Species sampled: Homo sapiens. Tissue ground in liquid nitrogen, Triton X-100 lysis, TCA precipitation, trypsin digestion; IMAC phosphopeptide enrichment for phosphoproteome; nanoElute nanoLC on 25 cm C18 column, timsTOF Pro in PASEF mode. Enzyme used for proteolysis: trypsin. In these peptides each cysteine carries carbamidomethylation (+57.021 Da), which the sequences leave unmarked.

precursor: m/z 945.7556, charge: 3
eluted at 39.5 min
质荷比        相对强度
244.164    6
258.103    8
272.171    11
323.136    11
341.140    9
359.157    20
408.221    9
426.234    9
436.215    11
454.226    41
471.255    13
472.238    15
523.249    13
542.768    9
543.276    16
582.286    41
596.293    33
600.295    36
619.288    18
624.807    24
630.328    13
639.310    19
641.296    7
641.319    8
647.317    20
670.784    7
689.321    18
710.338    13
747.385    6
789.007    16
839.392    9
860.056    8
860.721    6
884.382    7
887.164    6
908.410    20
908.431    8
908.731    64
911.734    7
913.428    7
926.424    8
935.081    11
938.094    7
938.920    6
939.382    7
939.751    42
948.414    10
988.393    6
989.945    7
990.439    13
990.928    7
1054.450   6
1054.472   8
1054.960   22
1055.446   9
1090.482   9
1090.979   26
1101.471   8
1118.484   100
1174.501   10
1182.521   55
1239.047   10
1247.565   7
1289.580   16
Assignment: EQTLQGAEEDEDLEGPPSY[Phospho]KPPTPK
Match probability: 65%
Close rivals: EQTLQGAEEDEDLEGPPSYKPPT[Phospho]PK (confidence 25%)
Annotated peaks, taking the likeliest candidate:
1118.484 → y20++
1182.521 → y21++
939.751 → precursor-H2O+++
582.286 → b5-H2O
454.226 → b4-H2O
600.295 → b5
596.293 → y10++
624.807 → y11++
359.157 → b3
639.310 → b6-H2O
689.321 → y12++
1289.580 → y23++
472.238 → b4
471.255 → internal QTLQ
990.439 → y17++ M+1
710.338 → b7-H2O
1239.047 → y22++
839.392 → b8-H2O
341.140 → b3-H2O
860.056 → y23+++
258.103 → b2
1101.471 → b10
989.945 → y17++
244.164 → y2
1054.450 → y18++